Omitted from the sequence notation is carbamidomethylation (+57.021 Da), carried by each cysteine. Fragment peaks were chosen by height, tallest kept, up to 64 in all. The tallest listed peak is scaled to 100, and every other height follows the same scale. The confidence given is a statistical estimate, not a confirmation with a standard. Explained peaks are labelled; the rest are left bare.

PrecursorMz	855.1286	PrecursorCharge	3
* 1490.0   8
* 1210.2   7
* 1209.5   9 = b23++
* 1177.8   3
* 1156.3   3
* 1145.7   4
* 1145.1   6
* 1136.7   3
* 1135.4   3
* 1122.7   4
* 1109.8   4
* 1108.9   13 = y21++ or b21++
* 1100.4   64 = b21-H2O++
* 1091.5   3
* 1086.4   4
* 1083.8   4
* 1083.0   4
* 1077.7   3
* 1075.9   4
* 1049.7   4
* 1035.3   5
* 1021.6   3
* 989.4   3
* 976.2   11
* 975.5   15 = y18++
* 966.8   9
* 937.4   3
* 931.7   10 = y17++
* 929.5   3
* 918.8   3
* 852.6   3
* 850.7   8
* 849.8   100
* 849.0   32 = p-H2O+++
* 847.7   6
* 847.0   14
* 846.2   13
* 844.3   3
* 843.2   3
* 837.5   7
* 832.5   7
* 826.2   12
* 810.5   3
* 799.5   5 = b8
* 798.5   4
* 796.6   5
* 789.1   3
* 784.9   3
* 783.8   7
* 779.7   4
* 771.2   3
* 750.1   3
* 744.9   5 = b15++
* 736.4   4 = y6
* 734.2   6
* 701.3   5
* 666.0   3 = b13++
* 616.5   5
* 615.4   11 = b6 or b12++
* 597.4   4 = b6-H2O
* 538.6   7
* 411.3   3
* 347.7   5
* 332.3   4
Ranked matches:
1. FSIPGISPGIIFTGTPLEIEFAEK - 55%
2. something unlisted - 45%
Measured neutral mass: 2562.364 Da

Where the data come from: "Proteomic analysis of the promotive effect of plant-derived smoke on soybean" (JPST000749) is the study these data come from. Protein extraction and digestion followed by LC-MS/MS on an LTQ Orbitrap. Sample conditions: organism: Glycine max (soybean). The proteins underwent trypsin digestion. The data come from LTQ Orbitrap. Fragment tolerance: 0.5 m/z.